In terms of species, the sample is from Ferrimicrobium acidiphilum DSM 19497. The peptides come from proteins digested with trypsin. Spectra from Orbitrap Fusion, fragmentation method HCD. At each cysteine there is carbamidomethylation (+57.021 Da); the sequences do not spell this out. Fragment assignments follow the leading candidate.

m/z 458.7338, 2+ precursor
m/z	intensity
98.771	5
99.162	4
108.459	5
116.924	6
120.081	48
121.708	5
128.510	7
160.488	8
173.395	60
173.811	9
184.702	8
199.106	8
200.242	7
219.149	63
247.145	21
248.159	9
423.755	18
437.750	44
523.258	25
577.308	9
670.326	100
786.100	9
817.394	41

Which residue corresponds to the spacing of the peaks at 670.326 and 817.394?
They sit 147.068 apart, and that matches phenylalanine (F) (residue mass 147.068).

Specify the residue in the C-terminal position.
Lysine [K].

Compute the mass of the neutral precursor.
By the relation M = (m/z − 1.00728) × 2, M is 915.453 Da.

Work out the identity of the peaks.
248.159 y2, 523.258 y5, 670.326 y6, 817.394 y7, 247.145 b2, 219.149 a2, 120.081 F immonium

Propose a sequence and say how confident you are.
#1 VFFGSMTK: near certain, 99%